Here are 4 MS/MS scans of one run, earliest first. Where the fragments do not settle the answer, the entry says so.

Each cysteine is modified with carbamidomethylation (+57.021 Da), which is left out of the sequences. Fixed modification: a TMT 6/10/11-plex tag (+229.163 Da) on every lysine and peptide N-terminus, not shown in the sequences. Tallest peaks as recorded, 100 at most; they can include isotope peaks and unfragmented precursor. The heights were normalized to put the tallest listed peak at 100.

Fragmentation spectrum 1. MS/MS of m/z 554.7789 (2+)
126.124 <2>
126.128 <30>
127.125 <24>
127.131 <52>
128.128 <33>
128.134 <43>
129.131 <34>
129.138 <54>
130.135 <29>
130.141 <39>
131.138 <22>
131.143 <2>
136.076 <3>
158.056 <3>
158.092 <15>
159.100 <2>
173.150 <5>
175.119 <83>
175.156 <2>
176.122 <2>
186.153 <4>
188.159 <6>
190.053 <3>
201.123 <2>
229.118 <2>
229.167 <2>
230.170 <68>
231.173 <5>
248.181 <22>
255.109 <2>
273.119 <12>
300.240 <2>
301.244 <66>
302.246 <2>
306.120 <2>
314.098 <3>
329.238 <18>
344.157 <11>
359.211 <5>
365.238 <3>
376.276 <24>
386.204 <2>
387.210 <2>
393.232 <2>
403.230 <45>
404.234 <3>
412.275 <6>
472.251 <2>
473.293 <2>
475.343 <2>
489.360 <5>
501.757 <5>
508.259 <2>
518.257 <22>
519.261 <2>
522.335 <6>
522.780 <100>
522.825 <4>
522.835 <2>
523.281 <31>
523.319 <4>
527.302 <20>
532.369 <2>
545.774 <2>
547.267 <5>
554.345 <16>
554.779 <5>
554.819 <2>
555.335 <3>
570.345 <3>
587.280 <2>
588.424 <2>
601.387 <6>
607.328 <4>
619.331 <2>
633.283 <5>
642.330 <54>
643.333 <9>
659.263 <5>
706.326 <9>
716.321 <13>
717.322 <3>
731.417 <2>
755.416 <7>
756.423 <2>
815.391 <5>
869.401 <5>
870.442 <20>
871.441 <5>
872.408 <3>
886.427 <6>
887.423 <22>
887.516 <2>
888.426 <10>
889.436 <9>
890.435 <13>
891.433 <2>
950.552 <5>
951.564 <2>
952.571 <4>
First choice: VM[+15.9949]DDLDR
Certainty: moderate
Neutral mass: 1107.543 Da
Peak identities: 522.78 prec-CH4SO 2+ | 175.12 y1 | 230.17 intact tag | 301.24 a1 | 129.14 reporter ion | 642.33 b4-CH4SO | 127.13 reporter ion | 403.23 y3 | 128.13 reporter ion | 130.14 reporter ion | 129.13 reporter ion | 128.13 reporter ion | 523.28 prec-CH4SO 2+ isotope | 126.13 reporter ion | 130.14 reporter ion | 127.13 reporter ion | 518.26 y4 | 131.14 reporter ion | 870.44 b6-CH4SO | 527.30 b3-CH4SO | 329.24 b1 | 158.09 y1-NH3 | 716.32 y6-CH4SO | 273.12 y2-NH3 | 643.33 b4-CH4SO isotope | 706.33 b4 | 755.42 b5-CH4SO | 412.28 b2-CH4SO | 231.17 intact tag isotope | 871.44 b6-CH4SO isotope | 554.78 prec 2+ | 633.28 y5 | 404.23 y3 isotope | 717.32 y6-CH4SO isotope | 386.20 y3-NH3 | 519.26 y4 isotope | 545.77 prec-H2O 2+ | 302.25 a1 isotope | 756.42 b5-CH4SO isotope | 131.14 reporter ion | 176.12 y1 isotope | 126.12 reporter ion

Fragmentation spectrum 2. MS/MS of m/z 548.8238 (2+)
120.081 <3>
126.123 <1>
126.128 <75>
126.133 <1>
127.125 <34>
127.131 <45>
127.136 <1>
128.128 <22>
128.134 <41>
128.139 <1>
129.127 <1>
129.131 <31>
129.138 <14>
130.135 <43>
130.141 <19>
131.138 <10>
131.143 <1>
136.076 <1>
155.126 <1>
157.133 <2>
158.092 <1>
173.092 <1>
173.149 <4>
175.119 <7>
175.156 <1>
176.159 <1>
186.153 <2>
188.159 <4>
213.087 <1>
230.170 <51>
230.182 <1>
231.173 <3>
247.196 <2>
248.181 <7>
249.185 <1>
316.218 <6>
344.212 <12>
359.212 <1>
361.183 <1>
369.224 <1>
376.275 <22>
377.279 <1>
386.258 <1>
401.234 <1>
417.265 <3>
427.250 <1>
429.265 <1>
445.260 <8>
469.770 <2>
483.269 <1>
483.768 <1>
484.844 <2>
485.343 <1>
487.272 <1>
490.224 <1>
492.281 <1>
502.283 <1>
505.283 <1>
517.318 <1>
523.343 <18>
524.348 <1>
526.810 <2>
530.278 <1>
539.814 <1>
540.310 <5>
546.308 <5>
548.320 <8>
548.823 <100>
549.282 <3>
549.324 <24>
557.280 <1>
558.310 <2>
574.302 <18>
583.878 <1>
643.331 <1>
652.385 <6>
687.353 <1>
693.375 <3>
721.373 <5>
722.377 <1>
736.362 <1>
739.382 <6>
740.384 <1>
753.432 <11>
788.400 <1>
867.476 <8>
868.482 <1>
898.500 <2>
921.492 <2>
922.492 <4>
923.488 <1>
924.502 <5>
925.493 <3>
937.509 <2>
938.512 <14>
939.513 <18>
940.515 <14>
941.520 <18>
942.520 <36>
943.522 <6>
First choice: no peptide assigned
Neutral mass: 1095.633 Da

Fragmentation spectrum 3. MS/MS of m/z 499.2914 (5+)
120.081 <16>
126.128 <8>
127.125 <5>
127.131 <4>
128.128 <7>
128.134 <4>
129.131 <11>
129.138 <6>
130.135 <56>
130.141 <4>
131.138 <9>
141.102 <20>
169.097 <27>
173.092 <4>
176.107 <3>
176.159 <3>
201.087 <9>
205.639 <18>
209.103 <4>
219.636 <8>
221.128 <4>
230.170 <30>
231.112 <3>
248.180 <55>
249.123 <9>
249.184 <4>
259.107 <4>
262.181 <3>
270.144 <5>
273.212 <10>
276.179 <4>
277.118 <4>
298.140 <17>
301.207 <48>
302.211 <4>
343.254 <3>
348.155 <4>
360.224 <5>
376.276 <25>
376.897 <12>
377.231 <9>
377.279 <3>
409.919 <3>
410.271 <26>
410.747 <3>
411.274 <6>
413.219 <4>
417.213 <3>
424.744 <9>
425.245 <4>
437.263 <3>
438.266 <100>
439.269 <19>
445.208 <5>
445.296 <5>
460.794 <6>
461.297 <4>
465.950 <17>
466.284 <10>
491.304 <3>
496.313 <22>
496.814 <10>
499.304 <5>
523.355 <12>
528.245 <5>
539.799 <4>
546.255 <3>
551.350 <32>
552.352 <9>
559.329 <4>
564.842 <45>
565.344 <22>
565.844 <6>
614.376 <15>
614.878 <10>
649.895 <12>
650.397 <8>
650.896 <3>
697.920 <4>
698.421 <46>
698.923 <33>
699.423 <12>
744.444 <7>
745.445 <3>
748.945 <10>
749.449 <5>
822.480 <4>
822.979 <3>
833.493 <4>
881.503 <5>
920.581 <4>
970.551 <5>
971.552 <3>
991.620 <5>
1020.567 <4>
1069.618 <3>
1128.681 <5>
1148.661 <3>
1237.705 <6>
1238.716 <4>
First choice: unknown
Neutral mass: 2491.421 Da

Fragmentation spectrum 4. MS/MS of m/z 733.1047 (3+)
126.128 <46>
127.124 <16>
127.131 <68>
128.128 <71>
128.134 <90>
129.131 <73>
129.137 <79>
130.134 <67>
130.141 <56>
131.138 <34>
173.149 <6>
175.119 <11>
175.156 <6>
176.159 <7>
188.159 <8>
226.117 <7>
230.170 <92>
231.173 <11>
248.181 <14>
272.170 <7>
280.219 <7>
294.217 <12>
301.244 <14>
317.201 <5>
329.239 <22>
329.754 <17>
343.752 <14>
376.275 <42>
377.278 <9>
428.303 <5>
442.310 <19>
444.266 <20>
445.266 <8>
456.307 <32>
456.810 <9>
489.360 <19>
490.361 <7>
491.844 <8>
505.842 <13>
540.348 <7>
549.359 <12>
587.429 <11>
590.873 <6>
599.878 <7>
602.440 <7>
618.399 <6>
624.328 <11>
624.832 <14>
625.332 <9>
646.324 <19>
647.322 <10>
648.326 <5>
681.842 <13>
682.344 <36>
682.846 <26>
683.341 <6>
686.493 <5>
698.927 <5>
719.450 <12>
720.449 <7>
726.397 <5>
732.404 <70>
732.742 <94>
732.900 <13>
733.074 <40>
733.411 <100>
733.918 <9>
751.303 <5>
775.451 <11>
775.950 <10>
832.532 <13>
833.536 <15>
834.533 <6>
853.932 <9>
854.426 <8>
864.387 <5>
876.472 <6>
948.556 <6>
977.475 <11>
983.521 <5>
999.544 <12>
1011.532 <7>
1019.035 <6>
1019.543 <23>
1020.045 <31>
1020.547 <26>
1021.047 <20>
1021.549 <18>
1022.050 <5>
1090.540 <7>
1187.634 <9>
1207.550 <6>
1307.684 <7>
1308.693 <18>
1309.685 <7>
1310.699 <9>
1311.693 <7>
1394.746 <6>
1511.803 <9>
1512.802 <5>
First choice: no peptide assigned
Neutral mass: 2196.292 Da

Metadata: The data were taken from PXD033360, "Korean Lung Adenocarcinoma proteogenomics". The material is from Homo sapiens. enzyme=trypsin. Fragmentation by HCD; spectra measured on Q Exactive.